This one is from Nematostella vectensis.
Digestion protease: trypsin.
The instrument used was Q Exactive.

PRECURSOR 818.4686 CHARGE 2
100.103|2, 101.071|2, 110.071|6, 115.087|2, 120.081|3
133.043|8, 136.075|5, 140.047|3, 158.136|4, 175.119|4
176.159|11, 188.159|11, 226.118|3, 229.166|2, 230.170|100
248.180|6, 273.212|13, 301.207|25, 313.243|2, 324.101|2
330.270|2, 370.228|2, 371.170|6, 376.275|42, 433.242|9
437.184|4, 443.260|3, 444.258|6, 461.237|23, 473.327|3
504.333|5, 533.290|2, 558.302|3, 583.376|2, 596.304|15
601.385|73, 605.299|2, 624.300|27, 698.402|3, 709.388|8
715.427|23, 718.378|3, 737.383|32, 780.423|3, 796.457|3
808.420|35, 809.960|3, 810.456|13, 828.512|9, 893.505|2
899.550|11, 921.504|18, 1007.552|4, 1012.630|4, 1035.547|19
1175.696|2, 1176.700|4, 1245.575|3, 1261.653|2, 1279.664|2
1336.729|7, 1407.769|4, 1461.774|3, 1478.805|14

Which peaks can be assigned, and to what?
y1 +K(+229.16) = 376.275, y2 +Q = 504.333, y3 +P = 601.385, y4 +N = 715.427, y5 +L = 828.512, y6 +A = 899.550, y7 +L = 1012.630, y8 +Y = 1175.696, b1 +(+229.16)-A = 301.207, b2 +C(+57.02) = 461.237, b3 +Y = 624.300, b4 +L = 737.383, b5 +A = 808.420, b6 +L = 921.504, b7 +N = 1035.547, y3-18 = 583.376, y4-17 = 698.402, a1 = 273.212, a2 = 433.242, a3 = 596.304, a4 = 709.388, a5 = 780.423, a6 = 893.505, a7 = 1007.552, precursor-17(2+) = 809.960, internal PQ = 226.118, internal C(+57.02)Y = 324.101, internal C(+57.02)YL = 437.184, imm(Q) = 101.071, imm(C(cam)) = 133.043, imm(Y) = 136.075, whole tag = 230.170

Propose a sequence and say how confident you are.
(+229.16)-AC(+57.02)YLALNPQK(+229.16)
Reliability: secure

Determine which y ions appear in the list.
y1, y2, y3, y4, y5, y6, y7 and y8.